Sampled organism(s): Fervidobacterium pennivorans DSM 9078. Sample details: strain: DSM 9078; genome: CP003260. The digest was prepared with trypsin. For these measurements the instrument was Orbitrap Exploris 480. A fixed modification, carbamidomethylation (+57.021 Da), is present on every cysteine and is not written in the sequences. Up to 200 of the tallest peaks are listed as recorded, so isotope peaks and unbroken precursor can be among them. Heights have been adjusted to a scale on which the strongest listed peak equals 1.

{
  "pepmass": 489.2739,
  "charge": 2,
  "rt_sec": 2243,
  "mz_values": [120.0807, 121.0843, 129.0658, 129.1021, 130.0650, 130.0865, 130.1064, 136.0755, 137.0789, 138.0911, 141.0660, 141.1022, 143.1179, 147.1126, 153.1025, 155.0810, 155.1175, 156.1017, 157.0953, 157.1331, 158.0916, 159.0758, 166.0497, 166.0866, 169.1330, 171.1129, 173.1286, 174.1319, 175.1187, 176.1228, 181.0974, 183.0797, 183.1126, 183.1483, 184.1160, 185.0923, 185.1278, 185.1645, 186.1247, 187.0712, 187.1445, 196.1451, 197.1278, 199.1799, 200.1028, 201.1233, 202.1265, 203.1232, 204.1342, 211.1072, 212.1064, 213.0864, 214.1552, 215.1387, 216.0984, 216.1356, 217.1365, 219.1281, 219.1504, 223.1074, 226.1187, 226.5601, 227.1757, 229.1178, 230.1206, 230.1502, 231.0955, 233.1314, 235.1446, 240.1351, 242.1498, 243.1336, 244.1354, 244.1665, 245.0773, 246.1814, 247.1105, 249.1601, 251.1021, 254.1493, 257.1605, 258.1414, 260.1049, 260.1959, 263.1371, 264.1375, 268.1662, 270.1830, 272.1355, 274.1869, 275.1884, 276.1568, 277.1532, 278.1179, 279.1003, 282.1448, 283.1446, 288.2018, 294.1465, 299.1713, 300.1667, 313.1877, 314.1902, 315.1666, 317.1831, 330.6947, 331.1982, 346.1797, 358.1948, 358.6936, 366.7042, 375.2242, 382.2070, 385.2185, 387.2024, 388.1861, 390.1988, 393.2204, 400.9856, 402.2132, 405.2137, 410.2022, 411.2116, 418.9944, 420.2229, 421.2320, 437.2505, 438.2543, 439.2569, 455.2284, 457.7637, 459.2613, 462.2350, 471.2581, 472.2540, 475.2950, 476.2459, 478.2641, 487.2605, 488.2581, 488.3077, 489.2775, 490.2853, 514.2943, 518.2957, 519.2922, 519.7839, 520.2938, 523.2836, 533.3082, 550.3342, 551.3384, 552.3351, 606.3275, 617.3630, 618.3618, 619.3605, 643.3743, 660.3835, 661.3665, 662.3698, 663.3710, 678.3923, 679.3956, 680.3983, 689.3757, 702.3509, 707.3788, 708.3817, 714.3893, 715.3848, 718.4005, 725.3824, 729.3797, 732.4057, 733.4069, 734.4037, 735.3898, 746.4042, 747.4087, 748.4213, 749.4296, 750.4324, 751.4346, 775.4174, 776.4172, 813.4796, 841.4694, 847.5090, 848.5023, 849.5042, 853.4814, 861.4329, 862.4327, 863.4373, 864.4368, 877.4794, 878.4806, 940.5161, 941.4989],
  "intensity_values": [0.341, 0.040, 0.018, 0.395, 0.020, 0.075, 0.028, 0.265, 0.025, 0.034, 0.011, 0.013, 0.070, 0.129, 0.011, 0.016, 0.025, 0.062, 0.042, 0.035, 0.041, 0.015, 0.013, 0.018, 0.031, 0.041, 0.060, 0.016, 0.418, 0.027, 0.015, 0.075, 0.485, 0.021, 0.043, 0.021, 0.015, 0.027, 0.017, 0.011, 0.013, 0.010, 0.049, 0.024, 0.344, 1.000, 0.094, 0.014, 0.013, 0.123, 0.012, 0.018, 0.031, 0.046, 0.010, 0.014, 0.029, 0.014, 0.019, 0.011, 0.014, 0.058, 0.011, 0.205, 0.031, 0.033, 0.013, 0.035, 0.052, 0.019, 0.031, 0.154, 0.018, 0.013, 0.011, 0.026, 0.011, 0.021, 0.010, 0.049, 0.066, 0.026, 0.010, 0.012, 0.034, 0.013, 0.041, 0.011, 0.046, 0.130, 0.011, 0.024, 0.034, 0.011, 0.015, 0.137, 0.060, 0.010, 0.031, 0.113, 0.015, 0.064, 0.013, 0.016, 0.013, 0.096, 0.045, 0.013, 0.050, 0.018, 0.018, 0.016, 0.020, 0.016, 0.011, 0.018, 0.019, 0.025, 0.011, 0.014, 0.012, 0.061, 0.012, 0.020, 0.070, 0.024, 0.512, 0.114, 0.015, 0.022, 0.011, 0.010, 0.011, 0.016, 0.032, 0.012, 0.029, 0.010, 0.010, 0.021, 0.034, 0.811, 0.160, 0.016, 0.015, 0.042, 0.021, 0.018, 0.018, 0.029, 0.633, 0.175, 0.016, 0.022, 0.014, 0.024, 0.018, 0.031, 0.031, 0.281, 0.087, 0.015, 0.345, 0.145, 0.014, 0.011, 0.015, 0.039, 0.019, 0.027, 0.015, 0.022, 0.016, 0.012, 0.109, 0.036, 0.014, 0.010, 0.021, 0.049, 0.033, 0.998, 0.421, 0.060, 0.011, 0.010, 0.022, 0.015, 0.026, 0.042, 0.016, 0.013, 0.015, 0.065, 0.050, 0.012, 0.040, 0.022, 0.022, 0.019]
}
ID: EVAQIYVR
Posterior probability: 99%
PTMs: none | Molecular formula: C44H72N12O13 | Monoisotopic mass: 976.5342 Da | Precursor error: -1.0 ppm | Bond coverage: 7 of 7 | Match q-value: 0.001 | Protein match: Beta-glucosidase-like glycosyl hydrolase (Ferpe_0440, H9UAN7) | Residues the ladder does not order: none
Annotated peaks:
136.08  Y immonium
137.08  Y immonium 13C
143.12  internal VA-CO
158.09  y1-NH3
171.11  internal VA
175.12  y1
176.12  y1 13C
200.10  internal AQ
201.12  a2
202.13  a2 13C
211.11  b2-H2O
214.16  internal QI-CO
229.12  b2
230.12  b2 13C
235.14  internal YV-CO
242.15  internal QI
249.16  internal IY-CO
257.16  y2-NH3
263.14  internal YV
264.14  internal YV 13C
274.19  y2
275.19  y2 13C
277.15  internal IY
282.14  b3-H2O
299.17  internal VAQ
313.19  internal AQI
314.19  internal AQI 13C
366.70  y6-NH3²⁺
405.21  internal QIY
410.20  b4-H2O
420.22  y3-NH3
437.25  y3
438.25  y3 13C
439.26  y3 13C2
489.28  parent²⁺
523.28  b5-H2O
533.31  y4-NH3
550.33  y4
551.34  y4 13C
661.37  y5-NH3
662.37  y5-NH3 13C
663.37  y5-NH3 13C2
678.39  y5
679.40  y5 13C
680.40  y5 13C2
732.41  y6-NH3
733.41  y6-NH3 13C
734.40  y6-NH3 13C2
749.43  y6
750.43  y6 13C
751.43  y6 13C2
848.50  y7
849.50  y7 13C
Likely also present: VGLTNVVM[Oxidation]K (2+, m/z 488.78): y1 147.11, b2 157.10, b3 270.18, y2 294.15, y5 606.33, y6 707.38, y8 877.48